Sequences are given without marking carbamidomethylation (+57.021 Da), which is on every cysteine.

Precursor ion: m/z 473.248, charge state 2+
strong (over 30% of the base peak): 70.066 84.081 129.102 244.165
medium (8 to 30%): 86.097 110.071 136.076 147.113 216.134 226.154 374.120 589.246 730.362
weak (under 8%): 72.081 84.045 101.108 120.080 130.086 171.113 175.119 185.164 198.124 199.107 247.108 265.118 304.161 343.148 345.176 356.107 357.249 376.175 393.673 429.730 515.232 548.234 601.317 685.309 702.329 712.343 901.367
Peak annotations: y1 147.113, y2 244.165, y3 357.249, y6 730.362, y7++ 429.730, b2 216.134, b5 589.246, b6 702.329, y1-H2O 129.102, y1-NH3 130.086, y2-H2O 226.154, b2-H2O 198.124, b2-NH3 199.107, b6-NH3 685.309, int. DEE-H2O 356.107, int. DEE 374.120, P immonium 70.066, E-H2O immonium 84.045, K-NH3 immonium 84.081, L/I immonium 86.097, K immonium 101.108
ID: SKDEELPK
Estimated confidence: fair
Also possible: SKDEEPLK (speculative)
Precursor neutral mass: 944.481 Da

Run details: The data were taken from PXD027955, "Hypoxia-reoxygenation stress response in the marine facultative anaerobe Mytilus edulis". Derived from Mytilus edulis. Sample details: material: digestive gland mitochondria; extract: phosphoprotein enrichment; treatment: hypoxia-reoxygenation (10 min anoxia, 15 min reoxygenation). Proteins were digested with trypsin. Which instrument? Q Exactive.